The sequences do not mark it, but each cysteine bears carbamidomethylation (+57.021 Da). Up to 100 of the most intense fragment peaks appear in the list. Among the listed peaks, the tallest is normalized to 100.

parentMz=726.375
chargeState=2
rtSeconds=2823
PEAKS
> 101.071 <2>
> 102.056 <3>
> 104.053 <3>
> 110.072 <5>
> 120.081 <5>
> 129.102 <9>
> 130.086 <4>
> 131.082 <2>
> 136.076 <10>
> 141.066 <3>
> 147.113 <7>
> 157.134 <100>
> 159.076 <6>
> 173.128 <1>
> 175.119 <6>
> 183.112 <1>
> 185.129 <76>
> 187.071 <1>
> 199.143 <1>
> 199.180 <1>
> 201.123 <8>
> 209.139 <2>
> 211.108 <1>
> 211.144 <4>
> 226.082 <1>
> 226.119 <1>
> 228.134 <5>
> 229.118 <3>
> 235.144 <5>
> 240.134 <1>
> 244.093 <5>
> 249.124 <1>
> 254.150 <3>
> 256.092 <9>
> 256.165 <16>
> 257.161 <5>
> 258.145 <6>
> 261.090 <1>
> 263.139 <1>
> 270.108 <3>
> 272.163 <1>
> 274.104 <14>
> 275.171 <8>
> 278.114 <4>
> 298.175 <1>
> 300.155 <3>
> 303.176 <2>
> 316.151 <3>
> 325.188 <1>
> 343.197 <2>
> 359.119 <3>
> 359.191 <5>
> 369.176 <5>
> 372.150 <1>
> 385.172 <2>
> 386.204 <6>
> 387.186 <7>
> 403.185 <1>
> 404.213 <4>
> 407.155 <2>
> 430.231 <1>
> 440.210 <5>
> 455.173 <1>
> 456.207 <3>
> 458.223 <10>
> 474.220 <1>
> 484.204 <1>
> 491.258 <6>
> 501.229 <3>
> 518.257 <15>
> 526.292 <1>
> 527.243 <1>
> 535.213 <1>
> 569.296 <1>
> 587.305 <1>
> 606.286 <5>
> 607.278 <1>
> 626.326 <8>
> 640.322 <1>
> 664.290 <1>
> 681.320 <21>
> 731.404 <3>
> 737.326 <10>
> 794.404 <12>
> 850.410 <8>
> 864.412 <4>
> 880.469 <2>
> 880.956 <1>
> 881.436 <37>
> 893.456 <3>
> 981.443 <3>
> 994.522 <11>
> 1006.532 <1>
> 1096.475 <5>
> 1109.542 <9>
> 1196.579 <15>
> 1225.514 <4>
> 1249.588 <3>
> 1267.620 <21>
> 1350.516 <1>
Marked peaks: 147.113 y(1), 275.171 y(2), 404.213 y(3), 518.257 y(4), 681.320 y(5), 794.404 y(6), 881.436 y(7), 994.522 y(8), 1109.542 y(9), 1196.579 y(10), 1267.620 y(11), 185.129 b(2), 256.165 b(3), 343.197 b(4), 458.223 b(5), 129.102 y(1)-18, 130.086 y(1)-17, 257.161 y(2)-18, 258.145 y(2)-17, 386.204 y(3)-18, 387.186 y(3)-17, 501.229 y(4)-17, 664.290 y(5)-17, 864.412 y(7)-17, 325.188 b(4)-18, 440.210 b(5)-18, 157.134 a(2), 430.231 a(5), 131.082 int AS-28, 141.066 int AS-18, 159.076 int AS, 173.128 int IS-28, 183.112 int IS-18, 201.123 int IS, 226.082 int NE-18, 229.118 int DI, 244.093 int NE, 254.150 int IAS-18, 256.092 int ASD-18, 272.163 int IAS, 274.104 int ASD, 278.114 int YN, 316.151 int SDI, 372.150 int NEQ, 403.185 int SDIS, 407.155 int YNE, 535.213 int YNEQ, 101.071 immonium Q, 102.056 immonium E, 136.076 immonium Y
Rank 1: AIASDISLYNEQK
Assignment confidence: very strong
Elemental formula: C63H102N16O23; Theoretical neutral mass: 1450.7304 Da; Share of listed intensity explained: 77%; Source protein: Uncharacterized protein (MXAN_3350, Q1D725); Residues: 15-27; Neutral mass: 1450.735 Da
Likely interfering peptide: INEDMLMDTGSAR [z=2] - 175.119 y(1), 228.134 b(2), 491.258 y(5), 606.286 y(6), 737.326 y(7), 850.410 y(8), 981.443 y(9), 1096.475 y(10), 1225.514 y(11)

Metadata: The sample was taken from Myxococcus xanthus DK 1622. Recorded for this sample: strain: DK1622 derivative. The enzyme used for digestion was trypsin. Run on Q Exactive.